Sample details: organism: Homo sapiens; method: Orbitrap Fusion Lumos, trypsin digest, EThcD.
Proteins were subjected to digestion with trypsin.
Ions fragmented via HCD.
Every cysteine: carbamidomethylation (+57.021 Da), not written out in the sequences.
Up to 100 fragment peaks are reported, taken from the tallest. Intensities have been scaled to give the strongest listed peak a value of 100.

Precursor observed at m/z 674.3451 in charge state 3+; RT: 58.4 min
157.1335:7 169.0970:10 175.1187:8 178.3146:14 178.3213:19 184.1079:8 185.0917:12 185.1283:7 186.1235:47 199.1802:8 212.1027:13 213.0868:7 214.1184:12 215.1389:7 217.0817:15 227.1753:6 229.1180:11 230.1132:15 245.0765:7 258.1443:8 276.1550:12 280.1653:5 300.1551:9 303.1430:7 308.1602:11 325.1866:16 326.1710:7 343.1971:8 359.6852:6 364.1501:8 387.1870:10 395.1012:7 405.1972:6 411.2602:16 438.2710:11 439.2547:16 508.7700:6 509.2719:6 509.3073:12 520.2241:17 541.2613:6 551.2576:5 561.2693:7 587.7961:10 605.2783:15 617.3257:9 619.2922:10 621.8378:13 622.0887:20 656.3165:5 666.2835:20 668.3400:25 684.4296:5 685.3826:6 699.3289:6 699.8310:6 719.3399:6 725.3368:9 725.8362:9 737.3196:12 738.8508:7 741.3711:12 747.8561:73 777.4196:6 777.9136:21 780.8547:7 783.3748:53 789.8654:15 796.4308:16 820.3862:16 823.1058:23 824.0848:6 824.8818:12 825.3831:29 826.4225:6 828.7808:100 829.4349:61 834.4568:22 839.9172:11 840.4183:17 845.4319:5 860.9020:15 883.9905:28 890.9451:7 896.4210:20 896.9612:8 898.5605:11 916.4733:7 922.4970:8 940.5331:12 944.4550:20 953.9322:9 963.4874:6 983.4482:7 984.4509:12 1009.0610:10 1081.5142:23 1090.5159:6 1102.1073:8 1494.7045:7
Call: QTLIAPSTQHDPIVDEEK, 99%
Formula: C87H141N23O32
Calculated monoisotopic mass: 2020.0113 Da
Precursor error: +1.1 ppm
Bond coverage: 12 of 17
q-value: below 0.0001
Precursor neutral mass: 2020.013 Da
Stretches of unproven order: Q1-T2, S7-Q9, P12-I13, E17-K18
Marked peaks:
ion	m/z
y2	276.1550
y3	405.1972
y4	520.2241
y5	619.2922
y7	829.4349
y8	944.4550
y9	1081.5142
y9²⁺	541.2613
y12²⁺	699.3289
y13	1494.7045
y13²⁺	747.8561
y14²⁺	783.3748
y15²⁺	839.9172
b2	230.1132
b3	343.1971
y2-H2O	258.1443
y3-H2O	387.1870
y13-H2O²⁺	738.8508
b2-H2O	212.1027
b2-NH3	213.0868
b3-H2O	325.1866
b3-NH3	326.1710
b4-H2O	438.2710
b4-NH3	439.2547
b5-H2O	509.3073
b9-H2O	922.4970
b11-H2O²⁺	587.7961
parent-H2O³⁺	668.3400
int. PSTQH	551.2576
int. PSTQHD	666.2835
y12²⁺ isotope	699.8310
y15²⁺ isotope	840.4183